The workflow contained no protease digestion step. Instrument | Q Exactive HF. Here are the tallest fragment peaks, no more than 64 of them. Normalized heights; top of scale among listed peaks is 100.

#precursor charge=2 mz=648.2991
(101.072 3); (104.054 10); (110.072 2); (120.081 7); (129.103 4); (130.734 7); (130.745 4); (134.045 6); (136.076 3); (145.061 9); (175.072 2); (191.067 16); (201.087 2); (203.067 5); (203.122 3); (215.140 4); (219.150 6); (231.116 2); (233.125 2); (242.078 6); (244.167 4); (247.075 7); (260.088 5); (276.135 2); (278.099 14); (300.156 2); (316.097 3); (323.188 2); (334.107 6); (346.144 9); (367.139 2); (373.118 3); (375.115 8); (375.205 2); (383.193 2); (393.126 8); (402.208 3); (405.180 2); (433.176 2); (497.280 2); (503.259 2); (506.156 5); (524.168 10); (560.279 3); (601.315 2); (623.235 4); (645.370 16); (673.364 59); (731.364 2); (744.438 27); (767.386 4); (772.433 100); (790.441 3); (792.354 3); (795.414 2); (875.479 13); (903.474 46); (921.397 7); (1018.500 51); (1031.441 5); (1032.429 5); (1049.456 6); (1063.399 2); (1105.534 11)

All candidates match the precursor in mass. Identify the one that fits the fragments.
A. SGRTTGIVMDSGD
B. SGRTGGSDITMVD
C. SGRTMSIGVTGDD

Which one? A, SGRTTGIVMDSGD.

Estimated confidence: confident, 99%
Ion assignments:
- 134.05: y1+
- 191.07: y2+
- 278.10: y3+
- 393.13: y4+
- 524.17: y5+
- 623.24: y6+
- 145.06: b2+
- 402.21: b4+
- 503.26: b5+
- 560.28: b6+
- 673.36: b7+
- 772.43: b8+
- 903.47: b9+
- 1018.50: b10+
- 1105.53: b11+
- 260.09: y3-H2O+
- 375.12: y4-H2O+
- 506.16: y5-H2O+
- 645.37: a7+
- 744.44: a8+
- 875.48: a9+
- 175.07: int DS-CO
- 203.07: int DS
- 203.12: int VM-CO
- 231.12: int VM
- 247.08: int MD
- 316.10: int MDS-H2O
- 334.11: int MDS
- 346.14: int VMD
- 433.18: int VMDS
- 104.05: imm. M